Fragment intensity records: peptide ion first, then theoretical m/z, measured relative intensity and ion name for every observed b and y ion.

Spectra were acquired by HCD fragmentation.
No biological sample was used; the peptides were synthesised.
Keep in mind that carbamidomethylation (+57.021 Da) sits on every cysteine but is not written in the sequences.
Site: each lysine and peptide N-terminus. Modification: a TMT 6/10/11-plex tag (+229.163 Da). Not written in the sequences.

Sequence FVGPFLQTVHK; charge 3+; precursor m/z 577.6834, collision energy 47
- [257.171, 33] (y2++)
- [306.705, 2] (y3++)
- [376.276, 75] (y1)
- [377.239, 49] (b1)
- [476.307, 33] (b2)
- [513.335, 48] (y2)
- [533.328, 100] (b3)
- [612.403, 8] (y3)
- [630.381, 4] (b4)
- [713.451, 6] (y4)
- [777.450, 34] (b5)
- [841.509, 1] (y5)
- [890.534, 5] (b6)
- [1018.592, 1] (b7)

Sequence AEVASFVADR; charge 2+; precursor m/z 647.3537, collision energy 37
- [175.119, 100] (y1)
- [290.146, 5] (y2)
- [301.207, 19] (b1)
- [361.183, 5] (y3)
- [430.250, 40] (b2)
- [460.251, 3] (y4)
- [529.318, 21] (b3)
- [600.355, 24] (b4)
- [607.320, 5] (y5)
- [687.387, 39] (b5)
- [694.352, 8] (y6)
- [765.389, 13] (y7)
- [834.456, 35] (b6)
- [864.457, 18] (y8)
- [933.524, 16] (b7)
- [993.500, 16] (y9)
- [1004.561, 6] (b8)
- [1119.588, 26] (b9)

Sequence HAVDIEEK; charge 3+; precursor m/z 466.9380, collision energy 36
- [184.118, 6] (b1++)
- [219.637, 11] (b2++)
- [269.171, 7] (b3++)
- [317.684, 1] (y3++)
- [326.684, 84] (b4++)
- [367.229, 40] (b1)
- [376.276, 52] (y1)
- [438.266, 56] (b2)
- [505.318, 62] (y2)
- [537.335, 19] (b3)
- [634.361, 54] (y3)
- [652.362, 100] (b4)
- [747.445, 8] (y4)
- [765.446, 6] (b5)
- [862.472, 8] (y5)
- [894.488, 2] (b6)

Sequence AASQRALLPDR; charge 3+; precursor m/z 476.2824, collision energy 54
- [175.119, 100] (y1)
- [290.146, 6] (y2)
- [301.207, 37] (b1)
- [372.244, 33] (b2)
- [387.199, 26] (y3)
- [407.740, 6] (b6++)
- [459.276, 20] (b3)
- [464.282, 4] (b7++)
- [500.283, 9] (y4)
- [587.335, 8] (b4)
- [613.367, 5] (y5)
- [684.404, 6] (y6)
- [743.436, 3] (b5)

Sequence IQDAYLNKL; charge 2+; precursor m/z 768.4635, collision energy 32
- [343.254, 49] (b1)
- [471.313, 22] (b2)
- [489.360, 24] (y2)
- [586.340, 100] (b3)
- [603.403, 25] (y3)
- [657.377, 19] (b4)
- [702.916, 42] (b8++)
- [716.487, 25] (y4)
- [820.440, 29] (b5)
- [879.550, 15] (y5)
- [933.524, 20] (b6)
- [950.587, 67] (y6)
- [1047.567, 11] (b7)
- [1065.614, 18] (y7)
- [1193.673, 42] (y8)

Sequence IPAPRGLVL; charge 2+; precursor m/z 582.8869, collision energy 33
- [132.102, 2] (y1)
- [231.170, 5] (y2)
- [343.254, 77] (b1)
- [344.254, 7] (y3)
- [382.753, 10] (b5++)
- [411.263, 1] (b6++)
- [411.763, 2] (y8++)
- [467.805, 3] (b7++)
- [511.344, 5] (b3)
- [517.340, 11] (b8++)
- [654.430, 2] (y6)
- [725.467, 1] (y7)
- [822.520, 100] (y8)

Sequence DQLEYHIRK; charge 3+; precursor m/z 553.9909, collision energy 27
- [323.234, 7] (y3++)
- [345.197, 38] (b1)
- [376.276, 48] (y1)
- [391.764, 5] (y4++)
- [473.295, 100] (y5++)
- [508.256, 23] (b6++)
- [537.817, 6] (y6++)
- [564.798, 8] (b7++)
- [586.340, 16] (b3)
- [594.359, 8] (y7++)
- [642.849, 16] (b8++)
- [658.388, 67] (y8++)
- [715.382, 76] (b4)
- [878.446, 43] (b5)
- [1015.505, 10] (b6)
- [1128.589, 5] (b7)

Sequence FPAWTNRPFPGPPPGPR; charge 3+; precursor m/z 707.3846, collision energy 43
- [175.119, 22] (y1)
- [262.153, 5] (y5++)
- [272.172, 10] (y2)
- [310.679, 11] (y6++)
- [329.193, 5] (y3)
- [377.239, 100] (b1)
- [387.716, 6] (y8++)
- [426.246, 18] (y4)
- [461.251, 2] (y9++)
- [474.291, 9] (b2)
- [523.299, 19] (y5)
- [545.328, 53] (b3)
- [551.803, 11] (b7++)
- [587.828, 4] (y11++)
- [600.330, 2] (b8++)
- [620.352, 28] (y6)
- [644.849, 4] (y12++)
- [673.864, 17] (b9++)
- [677.373, 23] (y7)
- [695.373, 4] (y13++)
- [722.390, 3] (b10++)
- [731.408, 24] (b4)
- [750.901, 64] (b11++)
- [774.426, 69] (y8)
- [788.413, 6] (y14++)
- [799.427, 3] (b12++)
- [823.931, 5] (y15++)
- [832.456, 8] (b5)
- [872.458, 32] (y16++)
- [921.494, 9] (y9)
- [946.498, 13] (b6)
- [973.517, 3] (b16++)
- [1018.547, 70] (y10)

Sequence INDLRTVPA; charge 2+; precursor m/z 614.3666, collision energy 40
- [187.108, 50] (y2)
- [286.176, 2] (y3)
- [343.254, 16] (b1)
- [421.258, 21] (b5++)
- [457.297, 8] (b2)
- [471.782, 16] (b6++)
- [521.316, 15] (b7++)
- [569.843, 4] (b8++)
- [572.324, 100] (b3)
- [656.409, 88] (y6)
- [685.408, 8] (b4)
- [771.436, 2] (y7)
- [885.479, 9] (y8)
- [942.557, 2] (b6)